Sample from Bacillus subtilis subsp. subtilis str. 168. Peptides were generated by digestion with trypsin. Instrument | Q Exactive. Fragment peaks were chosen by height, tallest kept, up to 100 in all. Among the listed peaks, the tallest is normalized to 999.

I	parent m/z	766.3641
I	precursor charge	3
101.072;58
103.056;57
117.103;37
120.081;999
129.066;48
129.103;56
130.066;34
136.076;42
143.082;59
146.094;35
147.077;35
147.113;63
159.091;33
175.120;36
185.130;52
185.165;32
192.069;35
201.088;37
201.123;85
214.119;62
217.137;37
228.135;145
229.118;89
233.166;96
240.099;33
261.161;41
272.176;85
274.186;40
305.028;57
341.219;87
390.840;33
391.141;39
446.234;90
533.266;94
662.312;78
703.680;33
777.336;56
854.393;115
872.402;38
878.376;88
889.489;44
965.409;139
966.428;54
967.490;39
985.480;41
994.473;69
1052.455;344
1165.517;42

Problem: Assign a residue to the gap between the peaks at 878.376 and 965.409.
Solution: Taking the difference yields 87.033, in agreement with serine (S), residue mass 87.032.

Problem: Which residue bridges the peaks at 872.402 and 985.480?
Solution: The observed gap, 113.078, agrees with the residue mass of leucine or isoleucine (L/I), 113.084.

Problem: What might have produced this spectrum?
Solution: IDIEQDGTIFISSTDESGNQK
Posterior probability: 99%

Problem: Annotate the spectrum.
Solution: [(101.072, "immonium Q"), (120.081, "immonium F"), (129.103, "y1-H2O"), (147.113, "y1"), (201.123, "a2"), (229.118, "b2"), (233.166, "int(IF-CO)"), (261.161, "int(IF)"), (446.234, "y4"), (533.266, "y5"), (662.312, "y6"), (777.336, "y7"), (854.393, "b8-H2O"), (872.402, "b8"), (878.376, "y8"), (965.409, "y9"), (967.490, "b9-H2O"), (985.480, "b9"), (1052.455, "y10"), (1165.517, "y11")]